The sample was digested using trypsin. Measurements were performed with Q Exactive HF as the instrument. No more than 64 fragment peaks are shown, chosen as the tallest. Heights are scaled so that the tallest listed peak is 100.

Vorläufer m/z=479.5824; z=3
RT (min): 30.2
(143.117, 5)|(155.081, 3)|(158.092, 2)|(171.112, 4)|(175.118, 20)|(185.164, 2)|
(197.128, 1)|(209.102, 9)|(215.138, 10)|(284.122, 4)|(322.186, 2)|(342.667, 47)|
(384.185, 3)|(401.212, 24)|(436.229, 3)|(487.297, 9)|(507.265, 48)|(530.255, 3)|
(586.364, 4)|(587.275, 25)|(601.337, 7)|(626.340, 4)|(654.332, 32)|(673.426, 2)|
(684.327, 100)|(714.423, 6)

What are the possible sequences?
  HAINAFVPGEPER	0.99

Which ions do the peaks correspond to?
* 175.118 = y1
* 401.212 = y3
* 530.255 = y4
* 587.275 = y5
* 684.327 = y6
* 342.667 = y6^2
* 209.102 = b2
* 322.186 = b3
* 436.229 = b4
* 507.265 = b5
* 654.332 = b6
* 158.092 = y1-NH3
* 384.185 = y3-NH3
* 626.340 = a6
* 155.081 = int PG
* 197.128 = int VP
* 284.122 = int PGE

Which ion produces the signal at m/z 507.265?
At m/z 507.265 the ion is b5, which denotes the first 5 residues (HAINA), charge 1+.